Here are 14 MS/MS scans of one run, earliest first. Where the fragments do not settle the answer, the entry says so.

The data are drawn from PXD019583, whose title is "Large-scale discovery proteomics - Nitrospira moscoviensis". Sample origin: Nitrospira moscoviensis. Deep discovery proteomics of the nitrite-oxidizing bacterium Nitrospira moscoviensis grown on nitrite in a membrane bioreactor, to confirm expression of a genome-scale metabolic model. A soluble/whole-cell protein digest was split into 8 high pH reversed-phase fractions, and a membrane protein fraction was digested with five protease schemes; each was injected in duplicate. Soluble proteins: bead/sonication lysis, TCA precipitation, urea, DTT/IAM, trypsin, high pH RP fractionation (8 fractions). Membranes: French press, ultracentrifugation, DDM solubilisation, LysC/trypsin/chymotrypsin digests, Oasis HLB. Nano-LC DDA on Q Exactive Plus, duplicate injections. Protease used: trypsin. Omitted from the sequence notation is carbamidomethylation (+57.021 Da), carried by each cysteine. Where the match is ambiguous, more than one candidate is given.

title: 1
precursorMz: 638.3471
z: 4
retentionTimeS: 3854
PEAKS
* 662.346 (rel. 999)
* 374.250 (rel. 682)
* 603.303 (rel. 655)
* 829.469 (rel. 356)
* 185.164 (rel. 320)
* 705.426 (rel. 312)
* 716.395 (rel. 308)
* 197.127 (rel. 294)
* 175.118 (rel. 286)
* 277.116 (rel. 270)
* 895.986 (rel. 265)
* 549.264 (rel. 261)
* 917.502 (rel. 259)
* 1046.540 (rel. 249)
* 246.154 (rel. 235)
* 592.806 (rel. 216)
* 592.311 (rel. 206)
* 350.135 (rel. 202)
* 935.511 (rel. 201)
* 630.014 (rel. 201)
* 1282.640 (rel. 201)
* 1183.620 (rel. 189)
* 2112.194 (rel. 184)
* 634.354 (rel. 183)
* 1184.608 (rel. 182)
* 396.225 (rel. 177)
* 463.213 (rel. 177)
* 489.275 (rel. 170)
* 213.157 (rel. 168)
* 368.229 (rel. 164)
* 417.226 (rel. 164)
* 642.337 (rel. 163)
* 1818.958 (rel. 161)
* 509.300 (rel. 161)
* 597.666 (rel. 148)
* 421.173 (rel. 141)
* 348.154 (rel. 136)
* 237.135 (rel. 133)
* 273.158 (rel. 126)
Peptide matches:
1) KAYDALPPGGALIVHESLIDDARK as its M+1 isotope (prob. 90%)
PTMs: none; Formula: C114H185N31O35; From protein: Tetracenomycin polyketide synthesis 8-O-methyl transferase TcmO (tcmO, A0A0K2GC41); Species: Nitrospira moscoviensis; Order taken from the database: K1-A5, P8-I13, S17-D20, A22-K24
Peak identities:
y3: 374.250
y4: 489.275
y8: 917.502
y9: 1046.540
y10: 1183.620
y10^2+: 592.311
y17^2+: 895.986
y17^3+: 597.666
y18^3+: 630.014
b5: 549.264
b6: 662.346
b13^2+: 634.354
y18-H2O^2+: 935.511
int. IV-CO: 185.164
int. IV: 213.157
int. VH: 237.135
int. AYD: 350.135
int. PGGAL: 396.225
int. AYDA: 421.173

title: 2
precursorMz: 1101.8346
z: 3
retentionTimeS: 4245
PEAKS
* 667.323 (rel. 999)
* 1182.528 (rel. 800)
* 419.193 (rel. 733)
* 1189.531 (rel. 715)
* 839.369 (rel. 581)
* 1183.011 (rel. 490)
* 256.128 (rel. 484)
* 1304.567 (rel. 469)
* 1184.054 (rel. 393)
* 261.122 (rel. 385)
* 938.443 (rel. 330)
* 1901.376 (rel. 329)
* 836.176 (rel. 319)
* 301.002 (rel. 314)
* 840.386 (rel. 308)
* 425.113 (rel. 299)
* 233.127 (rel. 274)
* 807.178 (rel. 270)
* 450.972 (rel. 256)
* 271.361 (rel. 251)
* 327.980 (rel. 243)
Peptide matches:
1) YPSAYLDKPFTQQYASHDHNVGDVMFDR as its M+2 isotope (prob. 85%)
PTMs: none; Formula: C148H209N39O46S; From protein: Glycosyltransferase 2-like domain-containing protein (NITMOv2_3506, A0A0K2GG16); Species: Nitrospira moscoviensis; Order taken from the database: Y1-P2, S3-A4, Y5-K8, P9-H17, H19-N20, G22-D23, V24-R28
Peak identities:
y5: 667.323
y7: 839.369
y10: 1189.531
y11: 1304.567
b2: 261.122
b4: 419.193
b8: 938.443
b20^2+: 1182.528
a2: 233.127
int. PSA: 256.128

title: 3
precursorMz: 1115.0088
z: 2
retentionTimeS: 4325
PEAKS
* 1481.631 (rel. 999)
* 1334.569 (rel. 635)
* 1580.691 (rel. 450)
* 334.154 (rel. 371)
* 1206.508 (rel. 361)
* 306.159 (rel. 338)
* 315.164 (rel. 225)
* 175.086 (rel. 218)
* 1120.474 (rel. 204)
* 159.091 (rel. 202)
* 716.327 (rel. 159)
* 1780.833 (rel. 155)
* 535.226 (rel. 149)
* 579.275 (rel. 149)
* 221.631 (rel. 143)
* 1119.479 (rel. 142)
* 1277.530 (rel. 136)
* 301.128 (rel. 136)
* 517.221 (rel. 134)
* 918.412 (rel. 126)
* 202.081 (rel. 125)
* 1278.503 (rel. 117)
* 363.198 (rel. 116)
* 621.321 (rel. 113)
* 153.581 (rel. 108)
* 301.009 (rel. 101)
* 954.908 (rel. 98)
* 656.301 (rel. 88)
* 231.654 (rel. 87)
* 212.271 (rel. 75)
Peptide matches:
1) FWNSLVFGASSNAMHSESTR as its M+1 isotope (prob. 99%)
PTMs: none; Formula: C97H142N28O31S; From protein: Uncharacterized protein (NITMOv2_2530, A0A0K2GDC5); Species: Nitrospira moscoviensis; Order taken from the database: F1-W2, S11-N12, A13-M14, S16-E17, S18-R20
Peak identities:
y3: 363.198
y5: 579.275
y6: 716.327
y8: 918.412
y10: 1119.479
y11: 1206.508
y12: 1277.530
y13: 1334.569
y14: 1481.631
y15: 1580.691
y17: 1780.833
b2: 334.154
b4: 535.226
b4-H2O: 517.221
a2: 306.159
int. NS: 202.081
int. WN: 301.128
int. NSL: 315.164
immonium W: 159.091
y10 iso1: 1120.474

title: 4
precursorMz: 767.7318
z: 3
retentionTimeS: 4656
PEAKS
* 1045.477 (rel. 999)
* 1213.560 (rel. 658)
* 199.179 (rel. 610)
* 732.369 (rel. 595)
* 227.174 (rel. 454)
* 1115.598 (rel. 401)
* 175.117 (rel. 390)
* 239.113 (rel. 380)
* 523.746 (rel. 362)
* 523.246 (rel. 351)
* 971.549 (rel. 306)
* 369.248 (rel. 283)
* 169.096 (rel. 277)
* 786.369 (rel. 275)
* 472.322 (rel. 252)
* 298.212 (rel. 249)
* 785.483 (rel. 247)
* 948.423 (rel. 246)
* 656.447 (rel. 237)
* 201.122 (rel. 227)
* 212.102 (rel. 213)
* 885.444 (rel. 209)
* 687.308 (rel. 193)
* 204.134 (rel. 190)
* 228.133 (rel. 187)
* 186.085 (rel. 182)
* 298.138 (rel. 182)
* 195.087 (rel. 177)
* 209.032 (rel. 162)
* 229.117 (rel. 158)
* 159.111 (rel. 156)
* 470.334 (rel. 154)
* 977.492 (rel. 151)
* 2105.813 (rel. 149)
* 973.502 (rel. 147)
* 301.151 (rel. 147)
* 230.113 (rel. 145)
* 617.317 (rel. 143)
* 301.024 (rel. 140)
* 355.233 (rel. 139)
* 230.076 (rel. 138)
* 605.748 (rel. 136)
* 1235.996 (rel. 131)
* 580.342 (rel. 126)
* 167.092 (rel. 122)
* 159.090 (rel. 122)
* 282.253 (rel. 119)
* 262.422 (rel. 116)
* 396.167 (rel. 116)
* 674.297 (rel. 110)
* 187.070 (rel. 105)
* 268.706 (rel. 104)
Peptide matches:
1) LTDHGYVVQTAGSGEEALALLR as its M+1 isotope (prob. 90%)
PTMs: none; Formula: C100H162N28O34; From protein: Sigma-54 dependent transcriptional regulator (NITMOv2_3257, A0A0K2GG98); Species: Nitrospira moscoviensis; Order taken from the database: L1-Y6, Q9-A11, G12-S13, G14-E15, A17-L18, A19-L21
Peak identities:
y1: 175.117
y4: 472.322
y6: 656.447
y7: 785.483
y9: 971.549
y11: 1115.598
b6: 687.308
b7: 786.369
b8: 885.444
y19-NH3^2+: 977.492
int. TAG-H2O: 212.102
int. TAG: 230.113
int. LAL: 298.212
int. QTA: 301.151
int. ALAL: 369.248

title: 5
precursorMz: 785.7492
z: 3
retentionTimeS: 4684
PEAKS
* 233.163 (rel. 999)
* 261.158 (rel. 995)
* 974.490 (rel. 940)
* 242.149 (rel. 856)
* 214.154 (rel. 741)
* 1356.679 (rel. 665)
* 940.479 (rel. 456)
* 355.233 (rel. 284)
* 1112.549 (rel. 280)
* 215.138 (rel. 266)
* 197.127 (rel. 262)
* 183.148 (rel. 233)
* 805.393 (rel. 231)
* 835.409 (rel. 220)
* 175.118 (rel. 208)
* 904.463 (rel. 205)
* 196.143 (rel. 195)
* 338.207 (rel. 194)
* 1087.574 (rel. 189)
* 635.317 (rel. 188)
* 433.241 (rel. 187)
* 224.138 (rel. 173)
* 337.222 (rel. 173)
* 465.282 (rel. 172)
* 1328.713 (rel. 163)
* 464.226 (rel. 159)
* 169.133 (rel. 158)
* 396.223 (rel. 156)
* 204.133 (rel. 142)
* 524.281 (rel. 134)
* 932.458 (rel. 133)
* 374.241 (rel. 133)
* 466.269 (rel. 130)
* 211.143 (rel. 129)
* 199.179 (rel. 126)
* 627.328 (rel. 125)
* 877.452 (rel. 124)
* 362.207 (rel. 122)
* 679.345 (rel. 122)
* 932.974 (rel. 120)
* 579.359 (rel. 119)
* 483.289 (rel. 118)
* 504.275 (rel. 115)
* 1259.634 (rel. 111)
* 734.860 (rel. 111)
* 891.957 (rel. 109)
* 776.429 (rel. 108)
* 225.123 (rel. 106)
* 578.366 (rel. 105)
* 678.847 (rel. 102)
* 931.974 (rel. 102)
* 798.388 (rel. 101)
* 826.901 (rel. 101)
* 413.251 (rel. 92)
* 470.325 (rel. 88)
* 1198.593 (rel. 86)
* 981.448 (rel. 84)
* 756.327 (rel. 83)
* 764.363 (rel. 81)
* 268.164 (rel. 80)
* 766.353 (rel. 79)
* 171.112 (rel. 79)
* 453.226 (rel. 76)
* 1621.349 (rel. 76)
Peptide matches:
1) LFITPLGQQPFHAVNQVGTMR as its M+1 isotope (prob. 99%)
PTMs: none; Formula: C107H168N30O28S; From protein: Uncharacterized protein (NITMOv2_1129, A0A0K2G9E6); Species: Nitrospira moscoviensis; Order taken from the database: L1-F2, G7-Q9, H12-A13, N15-V17, G18-M20
Peak identities:
y1: 175.118
y4: 464.226
y7: 805.393
y8: 904.463
y10: 1112.549
y11: 1259.634
y12: 1356.679
y12^2+: 678.847
y15^2+: 835.409
y16^2+: 891.957
y17^2+: 940.479
b2: 261.158
b3: 374.241
y14-NH3^2+: 798.388
y15-NH3^2+: 826.901
y17-NH3^2+: 931.974
a2: 233.163
int. PLG: 268.164
int. FIT: 362.207
int. PLGQ: 396.223
int. PFHA: 453.226
int. PLGQQ: 524.281
y12^2+ iso1: 679.345

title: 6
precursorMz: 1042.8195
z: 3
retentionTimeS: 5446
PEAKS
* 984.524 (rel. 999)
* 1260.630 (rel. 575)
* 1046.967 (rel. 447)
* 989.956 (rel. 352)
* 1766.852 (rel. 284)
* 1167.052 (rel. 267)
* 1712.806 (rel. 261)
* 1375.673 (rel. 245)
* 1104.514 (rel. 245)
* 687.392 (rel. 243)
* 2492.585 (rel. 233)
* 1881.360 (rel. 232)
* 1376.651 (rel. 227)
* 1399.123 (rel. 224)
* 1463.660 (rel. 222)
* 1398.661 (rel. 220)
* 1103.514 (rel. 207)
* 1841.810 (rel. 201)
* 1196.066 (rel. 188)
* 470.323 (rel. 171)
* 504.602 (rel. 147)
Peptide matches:
1) SIEDGSFAIIDHEAGAHDFEPAEWQVVR as its M+1 isotope (prob. 90%)
PTMs: none; Formula: C139H201N37O46; From protein: Cobalt-precorrin-8X methylmutase (cbiC, A0A0K2GAX8); Species: Nitrospira moscoviensis; Order taken from the database: S1-E3, D4-I9, D11-H17, F19-E20, P21-E23, W24-R28
Peak identities:
y5: 687.392
y8: 984.524
y10: 1260.630
y11: 1375.673
y18^2+: 1046.967
y19^2+: 1103.514
y25^2+: 1398.661

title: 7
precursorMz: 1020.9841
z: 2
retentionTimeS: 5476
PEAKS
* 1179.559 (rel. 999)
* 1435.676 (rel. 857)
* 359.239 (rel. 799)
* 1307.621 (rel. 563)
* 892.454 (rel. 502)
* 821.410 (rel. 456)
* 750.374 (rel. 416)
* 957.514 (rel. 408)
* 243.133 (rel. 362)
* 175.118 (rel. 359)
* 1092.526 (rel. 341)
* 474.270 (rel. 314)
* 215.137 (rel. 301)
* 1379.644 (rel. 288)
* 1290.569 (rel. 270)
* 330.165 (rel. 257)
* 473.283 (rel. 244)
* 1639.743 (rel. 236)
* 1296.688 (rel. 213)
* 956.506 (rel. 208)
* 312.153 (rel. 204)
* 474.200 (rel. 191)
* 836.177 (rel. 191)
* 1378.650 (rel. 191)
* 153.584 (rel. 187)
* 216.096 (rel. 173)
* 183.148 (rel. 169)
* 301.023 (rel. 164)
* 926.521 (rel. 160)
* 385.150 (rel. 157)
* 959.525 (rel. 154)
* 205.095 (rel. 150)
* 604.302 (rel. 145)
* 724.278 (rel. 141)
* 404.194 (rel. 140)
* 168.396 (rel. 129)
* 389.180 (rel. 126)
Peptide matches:
1) IESAGFGAQSAEAAFEDAIR as its M+1 isotope (prob. 99%)
PTMs: none; Formula: C88H134N24O32; From protein: Putative Outer membrane protein TolC (NITMOv2_2412, A0A0K2GDZ7); Species: Nitrospira moscoviensis; Order taken from the database: I1-E2, A4-F6, A11-E12, F15-E16, A18-I19
Peak identities:
y1: 175.118
y3: 359.239
y4: 474.270
y6: 750.374
y7: 821.410
y8: 892.454
y10: 1092.526
y11: 1179.559
y12: 1307.621
y13: 1378.650
y14: 1435.676
b2: 243.133
b3: 330.165
b3-H2O: 312.153
a2: 215.137
int. GF: 205.095
int. QS: 216.096
int. FGAQ: 404.194
y13 iso1: 1379.644

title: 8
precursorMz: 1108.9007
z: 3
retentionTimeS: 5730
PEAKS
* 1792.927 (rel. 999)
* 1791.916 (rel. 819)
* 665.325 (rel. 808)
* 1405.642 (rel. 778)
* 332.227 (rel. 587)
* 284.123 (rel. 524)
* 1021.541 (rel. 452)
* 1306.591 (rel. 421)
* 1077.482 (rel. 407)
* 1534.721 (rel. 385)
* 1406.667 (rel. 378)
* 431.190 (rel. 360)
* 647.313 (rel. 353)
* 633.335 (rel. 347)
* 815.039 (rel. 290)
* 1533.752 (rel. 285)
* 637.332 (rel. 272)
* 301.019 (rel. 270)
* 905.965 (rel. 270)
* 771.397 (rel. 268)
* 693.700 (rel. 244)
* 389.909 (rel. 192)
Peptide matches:
1) PLTTDHPEADTQVKPGEFINIAFAVWDGKK (prob. 90%)
PTMs: none; Formula: C152H230N38O46; From protein: Putative nitrite oxidoreductase, membrane subunit (NITMOv2_0740, A0A0K2G877); Species: Nitrospira moscoviensis; Order taken from the database: P1-H6, P7-D10, T11-Q12, P15-I21, A22-V25, W26-D27, G28-K30
Peak identities:
y3: 332.227
y5: 633.335
y9: 1021.541
y16: 1791.916
b6: 665.325
b10: 1077.482
b12: 1306.591
b13: 1405.642
b14: 1533.752
b6-H2O: 647.313
a6: 637.332
int. PGE: 284.123
int. PGEF: 431.190
y16 iso1: 1792.927

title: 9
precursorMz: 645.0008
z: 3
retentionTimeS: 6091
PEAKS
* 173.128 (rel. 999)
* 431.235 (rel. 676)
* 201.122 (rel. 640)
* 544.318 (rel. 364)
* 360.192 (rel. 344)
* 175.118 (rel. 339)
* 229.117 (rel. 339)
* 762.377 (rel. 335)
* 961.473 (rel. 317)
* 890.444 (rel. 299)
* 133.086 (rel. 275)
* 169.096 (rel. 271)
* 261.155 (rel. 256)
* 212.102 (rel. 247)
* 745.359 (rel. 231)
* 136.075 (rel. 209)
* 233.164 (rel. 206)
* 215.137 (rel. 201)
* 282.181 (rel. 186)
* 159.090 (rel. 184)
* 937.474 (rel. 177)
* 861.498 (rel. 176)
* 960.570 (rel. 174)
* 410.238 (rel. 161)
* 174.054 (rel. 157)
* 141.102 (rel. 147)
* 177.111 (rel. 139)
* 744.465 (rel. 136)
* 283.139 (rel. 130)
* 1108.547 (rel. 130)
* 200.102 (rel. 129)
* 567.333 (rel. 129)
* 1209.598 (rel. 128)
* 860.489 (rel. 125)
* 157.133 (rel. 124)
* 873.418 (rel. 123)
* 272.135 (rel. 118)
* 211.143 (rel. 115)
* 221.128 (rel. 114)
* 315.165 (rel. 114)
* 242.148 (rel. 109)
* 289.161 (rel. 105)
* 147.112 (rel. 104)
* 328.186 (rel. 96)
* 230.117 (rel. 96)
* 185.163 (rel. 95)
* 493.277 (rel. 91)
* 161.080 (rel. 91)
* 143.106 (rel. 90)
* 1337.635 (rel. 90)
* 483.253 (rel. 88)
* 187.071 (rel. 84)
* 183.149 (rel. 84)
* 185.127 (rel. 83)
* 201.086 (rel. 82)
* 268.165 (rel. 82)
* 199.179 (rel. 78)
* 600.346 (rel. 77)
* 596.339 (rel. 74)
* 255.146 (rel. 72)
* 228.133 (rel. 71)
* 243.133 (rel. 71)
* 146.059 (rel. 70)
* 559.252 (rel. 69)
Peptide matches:
1) SLNPALQTFAQW[Dioxidation]LAANR (prob. 90%)
PTMs: dioxidation on W12; Formula: C86H133N25O26; From protein: NmrA-like family domain-containing protein 1 (NMRAL, A0A0K2GHQ7); Species: Nitrospira moscoviensis; Order taken from the database: S1-L2, P4-A5, Q11-W12
Peak identities:
y1: 175.118
y2: 289.161
y4: 431.235
y5: 544.318
y7: 890.444
y8: 961.473
y9: 1108.547
y10: 1209.598
b2: 201.122
b3: 315.165
b5: 483.253
b6: 596.339
y2-NH3: 272.135
y6-NH3: 745.359
y7-NH3: 873.418
a2: 173.128
int. PA-CO: 141.102
int. AL-CO: 157.133
int. PA: 169.096
int. AL: 185.127
int. AQ: 200.102
int. NP: 212.102
int. LN: 228.133
int. LQ: 242.148
int. PAL: 282.181
int. NPA: 283.139
int. PALQ: 410.238
immonium W: 159.090

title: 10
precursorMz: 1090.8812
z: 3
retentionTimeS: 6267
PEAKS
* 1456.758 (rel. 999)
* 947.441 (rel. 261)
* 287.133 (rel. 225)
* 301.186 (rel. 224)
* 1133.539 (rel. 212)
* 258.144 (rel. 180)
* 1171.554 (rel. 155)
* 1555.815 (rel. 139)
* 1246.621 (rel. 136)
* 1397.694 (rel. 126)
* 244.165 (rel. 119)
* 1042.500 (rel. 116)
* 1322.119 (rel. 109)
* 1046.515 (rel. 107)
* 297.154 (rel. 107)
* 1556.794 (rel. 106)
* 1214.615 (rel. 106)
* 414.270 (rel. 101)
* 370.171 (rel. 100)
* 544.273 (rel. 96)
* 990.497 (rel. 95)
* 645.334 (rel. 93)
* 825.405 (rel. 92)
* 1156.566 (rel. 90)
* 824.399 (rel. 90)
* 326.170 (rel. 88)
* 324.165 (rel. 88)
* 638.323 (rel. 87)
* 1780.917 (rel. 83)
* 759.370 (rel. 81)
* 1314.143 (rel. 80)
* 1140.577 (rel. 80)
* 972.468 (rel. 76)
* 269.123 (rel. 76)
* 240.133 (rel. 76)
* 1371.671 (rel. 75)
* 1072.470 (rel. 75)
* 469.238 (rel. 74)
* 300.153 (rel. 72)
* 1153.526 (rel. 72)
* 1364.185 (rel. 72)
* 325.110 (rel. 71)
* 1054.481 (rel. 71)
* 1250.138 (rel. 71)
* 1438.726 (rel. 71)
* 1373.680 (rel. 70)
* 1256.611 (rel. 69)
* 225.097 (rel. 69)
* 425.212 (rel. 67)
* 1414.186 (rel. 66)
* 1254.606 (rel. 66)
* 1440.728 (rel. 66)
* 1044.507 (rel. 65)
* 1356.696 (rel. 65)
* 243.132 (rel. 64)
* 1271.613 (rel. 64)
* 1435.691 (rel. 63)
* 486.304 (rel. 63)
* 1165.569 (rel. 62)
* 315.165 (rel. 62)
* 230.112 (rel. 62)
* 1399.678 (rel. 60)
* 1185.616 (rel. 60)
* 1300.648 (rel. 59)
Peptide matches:
1) GVTGQTVEAFWNSISHVPLLSVGMNCALGPK as its M+1 isotope (prob. 85%)
2) GVTGQTVEAFWN[Deamidated]SISHVPLLSVGMNCALGPK (prob. 10%)
Either deamidation, or the instrument picked a heavier isotope.
PTMs: only the fixed ones; Formula: C145H229N39O43S2; From protein: Methionine synthase (metH, A0A0K2GCU2); Species: Nitrospira moscoviensis; Order taken from the database: G1-T3, Q5-T6, E8-F10, W11-H16, P18-L19, G23-M24, C26-A27, P30-K31
Peak identities for the leading candidate:
y2: 244.165
y3: 301.186
y4: 414.270
y6: 645.334
y7: 759.370
y9: 947.441
y10: 1046.515
y11: 1133.539
y12: 1246.621
y14: 1456.758
y15: 1555.815
y21^2+: 1140.577
y24^2+: 1314.143
b3: 258.144
b4: 315.165
b6: 544.273
b10: 990.497
b3-H2O: 240.133
b4-H2O: 297.154
b5-H2O: 425.212
b9-H2O: 825.405
b10-H2O: 972.468
int. SH: 225.097
int. QT: 230.112
int. TGQ-H2O: 269.123
int. TGQ: 287.133
int. VEA: 300.153
int. SHV: 324.165

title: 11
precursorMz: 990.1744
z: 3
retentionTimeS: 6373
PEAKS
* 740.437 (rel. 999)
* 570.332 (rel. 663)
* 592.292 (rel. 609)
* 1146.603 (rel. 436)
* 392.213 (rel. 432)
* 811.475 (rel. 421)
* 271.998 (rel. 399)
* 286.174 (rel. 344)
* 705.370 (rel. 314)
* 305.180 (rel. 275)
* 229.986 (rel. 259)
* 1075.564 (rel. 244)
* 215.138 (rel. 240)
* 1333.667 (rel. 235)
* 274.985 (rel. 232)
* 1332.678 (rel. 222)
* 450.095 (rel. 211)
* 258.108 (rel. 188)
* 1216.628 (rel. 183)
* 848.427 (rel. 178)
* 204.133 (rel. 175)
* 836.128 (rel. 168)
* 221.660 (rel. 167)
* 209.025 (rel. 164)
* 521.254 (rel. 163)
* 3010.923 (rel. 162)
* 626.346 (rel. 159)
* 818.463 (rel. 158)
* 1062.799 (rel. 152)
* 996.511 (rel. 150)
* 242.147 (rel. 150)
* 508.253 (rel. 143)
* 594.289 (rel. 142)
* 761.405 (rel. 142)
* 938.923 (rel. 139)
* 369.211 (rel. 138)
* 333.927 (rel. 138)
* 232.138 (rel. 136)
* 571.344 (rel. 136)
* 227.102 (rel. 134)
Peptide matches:
1) DKTTIMASPSIATFGLWAEQLLAESTGK as its M+2 isotope (prob. 90%)
PTMs: none; Formula: C132H212N32O43S; From protein: Glucose-6-phosphate isomerase (NITMOv2_0275, A0A0K2G769); Species: Nitrospira moscoviensis; Order taken from the database: D1-S8, P9-A12, T13-L16, E19-Q20, G27-K28
Peak identities:
y2: 204.133
y3: 305.180
y4: 392.213
y5: 521.254
y6: 592.292
y7: 705.370
y8: 818.463
y10: 1075.564
y11: 1146.603
y12: 1332.678
b8: 848.427
b12: 1216.628
b2-NH3: 227.102
int. IAT: 286.174
int. PSIA: 369.211

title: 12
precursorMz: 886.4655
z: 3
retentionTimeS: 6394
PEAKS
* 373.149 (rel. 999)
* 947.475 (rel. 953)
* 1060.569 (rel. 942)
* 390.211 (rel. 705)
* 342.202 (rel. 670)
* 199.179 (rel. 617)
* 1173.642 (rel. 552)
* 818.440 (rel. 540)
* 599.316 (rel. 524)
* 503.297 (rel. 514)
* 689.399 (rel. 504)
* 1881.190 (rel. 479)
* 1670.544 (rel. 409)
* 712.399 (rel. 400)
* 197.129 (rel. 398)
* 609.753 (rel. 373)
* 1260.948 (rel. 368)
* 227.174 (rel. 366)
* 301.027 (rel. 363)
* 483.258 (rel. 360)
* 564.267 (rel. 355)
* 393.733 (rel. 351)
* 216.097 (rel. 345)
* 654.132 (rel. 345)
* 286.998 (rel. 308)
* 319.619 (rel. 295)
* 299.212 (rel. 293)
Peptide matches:
1) LIDWALAMSPVSQ[Deamidated]ALIEESVIGWK (prob. 50%)
2) LIDWALAMSPVSQALIEESVIGWK as its M+1 isotope (prob. 40%)
Either deamidation, or the instrument picked a heavier isotope.
From protein: Carbamoyl phosphate synthase large chain (carB, A0A0K2GFT3); Species: Nitrospira moscoviensis
Peak identities for the leading candidate:
y3: 390.211
y4: 503.297
y6: 689.399
y7: 818.440
y8: 947.475
y9: 1060.569
y10: 1173.642
b2: 227.174
b3: 342.202
b5: 599.316
b6: 712.399
a2: 199.179
int. PV: 197.129
int. DWA: 373.149

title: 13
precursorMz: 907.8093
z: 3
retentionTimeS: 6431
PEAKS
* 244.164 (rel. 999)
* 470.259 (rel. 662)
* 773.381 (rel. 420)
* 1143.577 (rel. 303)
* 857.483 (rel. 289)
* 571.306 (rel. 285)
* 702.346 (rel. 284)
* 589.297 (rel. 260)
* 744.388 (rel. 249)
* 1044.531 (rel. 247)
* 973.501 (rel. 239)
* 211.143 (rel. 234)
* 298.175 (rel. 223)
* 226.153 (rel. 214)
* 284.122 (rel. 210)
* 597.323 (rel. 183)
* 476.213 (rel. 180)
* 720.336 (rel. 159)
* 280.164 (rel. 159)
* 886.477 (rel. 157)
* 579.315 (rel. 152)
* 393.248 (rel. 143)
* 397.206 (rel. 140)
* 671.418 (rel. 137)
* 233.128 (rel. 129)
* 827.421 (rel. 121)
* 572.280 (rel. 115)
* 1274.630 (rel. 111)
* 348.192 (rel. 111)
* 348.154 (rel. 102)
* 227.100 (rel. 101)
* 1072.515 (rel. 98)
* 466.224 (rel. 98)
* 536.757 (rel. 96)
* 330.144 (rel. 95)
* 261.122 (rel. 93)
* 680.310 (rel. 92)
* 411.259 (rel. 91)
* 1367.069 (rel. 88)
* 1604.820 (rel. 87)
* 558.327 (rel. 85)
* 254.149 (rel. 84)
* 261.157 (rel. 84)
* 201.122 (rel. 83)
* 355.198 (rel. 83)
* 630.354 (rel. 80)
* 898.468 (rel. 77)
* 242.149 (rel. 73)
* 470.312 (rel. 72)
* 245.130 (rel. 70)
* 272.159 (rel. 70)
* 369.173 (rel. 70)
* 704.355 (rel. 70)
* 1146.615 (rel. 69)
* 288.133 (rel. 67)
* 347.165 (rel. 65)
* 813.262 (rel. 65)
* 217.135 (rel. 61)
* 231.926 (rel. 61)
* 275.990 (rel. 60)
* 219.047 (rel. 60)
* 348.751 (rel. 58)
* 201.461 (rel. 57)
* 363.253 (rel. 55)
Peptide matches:
1) ADPISLFLPYSQLMVASLAMTPEPK as its M+2 isotope (prob. 98%)
PTMs: none; Formula: C125H199N27O36S2; From protein: Polyamine aminopropyltransferase (speE, A0A0K2GJR7); Species: Nitrospira moscoviensis; Order taken from the database: A1-P3, S5-L6, P9-L13, M14-V15, S17-L18, P22-E23, P24-K25
Peak identities:
y2: 244.164
y4: 470.259
y5: 571.306
y6: 702.346
y7: 773.381
y9: 973.501
y10: 1044.531
y12: 1274.630
b3: 284.122
b4: 397.206
b6: 597.323
b7: 744.388
b8: 857.483
y2-H2O: 226.153
y3-H2O: 355.198
b5-H2O: 466.224
b6-H2O: 579.315
int. IS: 201.122
int. PI: 211.143
int. LM-CO: 217.135
int. PE: 227.100
int. PY-CO: 233.128
int. QL: 242.149
int. LM: 245.130
int. ASL-H2O: 254.149
int. PY: 261.122
int. LF: 261.157
int. ASL: 272.159
int. PIS-H2O: 280.164
int. PIS: 298.175
int. MTP: 330.144
int. PYS: 348.154
int. SLF: 348.192
int. PISL: 411.259
int. PYSQ: 476.213
int. PISLF: 558.327
int. PYSQL: 589.297
int. PYSQLM: 720.336

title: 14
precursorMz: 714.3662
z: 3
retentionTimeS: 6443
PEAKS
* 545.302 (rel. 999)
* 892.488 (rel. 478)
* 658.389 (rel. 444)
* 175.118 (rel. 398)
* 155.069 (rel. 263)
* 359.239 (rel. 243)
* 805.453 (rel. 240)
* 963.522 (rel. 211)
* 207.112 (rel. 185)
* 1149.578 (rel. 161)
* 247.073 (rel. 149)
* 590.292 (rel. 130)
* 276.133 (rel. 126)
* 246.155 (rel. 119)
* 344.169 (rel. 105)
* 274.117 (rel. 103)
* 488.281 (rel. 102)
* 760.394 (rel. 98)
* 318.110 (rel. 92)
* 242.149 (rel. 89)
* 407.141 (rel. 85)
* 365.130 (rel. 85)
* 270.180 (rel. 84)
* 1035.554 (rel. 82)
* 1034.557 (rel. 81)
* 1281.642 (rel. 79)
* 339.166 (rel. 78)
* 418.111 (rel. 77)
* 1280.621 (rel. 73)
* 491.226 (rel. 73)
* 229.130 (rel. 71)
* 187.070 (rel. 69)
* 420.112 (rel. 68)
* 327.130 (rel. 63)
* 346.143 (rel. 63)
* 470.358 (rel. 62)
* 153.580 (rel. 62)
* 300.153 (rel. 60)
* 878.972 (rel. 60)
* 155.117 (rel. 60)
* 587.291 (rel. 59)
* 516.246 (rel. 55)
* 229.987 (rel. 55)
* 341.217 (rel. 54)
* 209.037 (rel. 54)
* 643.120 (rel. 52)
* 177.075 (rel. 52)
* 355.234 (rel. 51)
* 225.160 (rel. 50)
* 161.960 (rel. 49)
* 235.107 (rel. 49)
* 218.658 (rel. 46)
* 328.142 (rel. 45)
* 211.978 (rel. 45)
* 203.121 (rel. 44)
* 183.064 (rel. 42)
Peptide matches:
1) GSFQAVGLVMDAASFLGELAR as its M+2 isotope (prob. 99%)
PTMs: none; Formula: C95H151N25O29S; From protein: ornithine cyclodeaminase (NITMOv2_0476, A0A0K2G8K6); Species: Nitrospira moscoviensis; Order taken from the database: G1-A5, G7-L8
Peak identities:
y1: 175.118
y2: 246.155
y3: 359.239
y4: 488.281
y5: 545.302
y6: 658.389
y7: 805.453
y8: 892.488
y9: 963.522
y10: 1034.557
y11: 1149.578
y12: 1280.621
b5: 491.226
b6: 590.292
b8: 760.394
y2-NH3: 229.130
b3-H2O: 274.117
int. DA: 187.070
int. SF-CO: 207.112
int. SF: 235.107
int. MD: 247.073
int. VGL: 270.180
int. FQ: 276.133
int. LGE: 300.153
int. MDA: 318.110
int. AVGL: 341.217
int. VMD: 346.143
y10 iso1: 1035.554